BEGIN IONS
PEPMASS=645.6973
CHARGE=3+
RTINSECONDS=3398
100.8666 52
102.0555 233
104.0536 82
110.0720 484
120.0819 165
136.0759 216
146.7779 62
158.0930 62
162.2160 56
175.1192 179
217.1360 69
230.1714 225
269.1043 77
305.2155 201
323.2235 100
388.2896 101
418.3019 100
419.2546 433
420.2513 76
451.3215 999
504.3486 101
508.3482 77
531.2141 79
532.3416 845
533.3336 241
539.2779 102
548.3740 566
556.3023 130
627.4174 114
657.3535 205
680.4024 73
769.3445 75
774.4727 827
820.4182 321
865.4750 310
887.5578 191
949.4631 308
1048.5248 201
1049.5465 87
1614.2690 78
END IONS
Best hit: (+304.21)-NLLELVEYTHMLR
Certainty: near certain
Other candidates: none in contention
Elemental formula: C81[13C]7H144N20[15N]2O24S | Precursor error: +4.2 ppm | Intensity explained: 59% | Protein match: V-type proton ATPase 116 kDa subunit a 2 (Atp6v0a2, P15920) | Location: 121-133 | Observed mass: 1934.070 Da
Ion assignments: {"102.0555": "Imm-E", "104.0536": "Imm-M", "110.0720": "Imm-H", "136.0759": "Imm-Y", "158.0930": "y1-NH3", "175.1192": "y1", "305.2155": "cleaved tag", "419.2546": "b1", "504.3486": "a2", "532.3416": "b2", "539.2779": "y4-NH3", "556.3023": "y4", "627.4174": "b3-H2O", "657.3535": "y5", "774.4727": "b4", "820.4182": "y6", "887.5578": "b5", "949.4631": "y7", "1048.5248": "y8"}

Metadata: Sampled organism(s): Mus musculus. Experimental condition: material: medial prefrontal cortex. Enzyme: trypsin. These spectra were measured on Orbitrap Fusion Lumos.